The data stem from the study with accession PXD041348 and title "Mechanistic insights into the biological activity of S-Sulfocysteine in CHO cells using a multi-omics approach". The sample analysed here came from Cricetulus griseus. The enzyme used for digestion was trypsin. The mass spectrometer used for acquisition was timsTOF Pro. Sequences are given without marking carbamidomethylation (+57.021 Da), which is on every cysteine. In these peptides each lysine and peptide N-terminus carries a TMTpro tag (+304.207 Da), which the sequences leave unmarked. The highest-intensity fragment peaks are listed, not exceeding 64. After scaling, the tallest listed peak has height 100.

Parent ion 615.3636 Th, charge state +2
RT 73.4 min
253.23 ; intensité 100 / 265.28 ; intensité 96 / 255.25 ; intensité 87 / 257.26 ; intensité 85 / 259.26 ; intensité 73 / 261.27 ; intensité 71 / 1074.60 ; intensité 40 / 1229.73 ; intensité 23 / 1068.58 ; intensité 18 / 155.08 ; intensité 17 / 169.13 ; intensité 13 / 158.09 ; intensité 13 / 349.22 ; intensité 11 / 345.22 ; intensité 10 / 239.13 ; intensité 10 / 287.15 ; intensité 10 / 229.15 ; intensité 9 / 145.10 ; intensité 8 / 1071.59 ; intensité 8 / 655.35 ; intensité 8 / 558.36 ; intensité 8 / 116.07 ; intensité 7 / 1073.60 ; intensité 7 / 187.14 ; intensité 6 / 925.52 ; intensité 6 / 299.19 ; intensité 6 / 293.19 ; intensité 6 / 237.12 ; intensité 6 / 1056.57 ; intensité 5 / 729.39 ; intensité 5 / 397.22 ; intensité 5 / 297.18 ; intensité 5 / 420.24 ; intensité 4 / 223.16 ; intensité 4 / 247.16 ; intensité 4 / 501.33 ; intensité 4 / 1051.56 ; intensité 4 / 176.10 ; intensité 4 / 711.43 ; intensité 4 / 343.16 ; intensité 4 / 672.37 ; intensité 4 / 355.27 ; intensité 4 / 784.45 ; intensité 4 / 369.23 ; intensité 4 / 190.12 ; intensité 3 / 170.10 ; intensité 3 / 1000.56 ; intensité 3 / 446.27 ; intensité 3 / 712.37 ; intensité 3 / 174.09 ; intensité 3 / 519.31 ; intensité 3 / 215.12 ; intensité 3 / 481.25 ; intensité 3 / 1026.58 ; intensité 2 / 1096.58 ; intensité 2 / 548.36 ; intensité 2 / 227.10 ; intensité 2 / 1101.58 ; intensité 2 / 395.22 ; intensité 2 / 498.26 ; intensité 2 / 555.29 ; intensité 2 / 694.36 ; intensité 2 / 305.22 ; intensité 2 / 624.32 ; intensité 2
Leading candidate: PVGPETLGR (prob. 50%)
Explained peaks: y3 +LGR = 345.22 | y4 +T = 446.27 | y6 +PE = 672.37 | y7 +G = 729.39 | b2 +PV = 501.33 | b3 +G = 558.36 | b5 +PE = 784.45 | y1-NH3 = 158.09 | whole tag = 305.22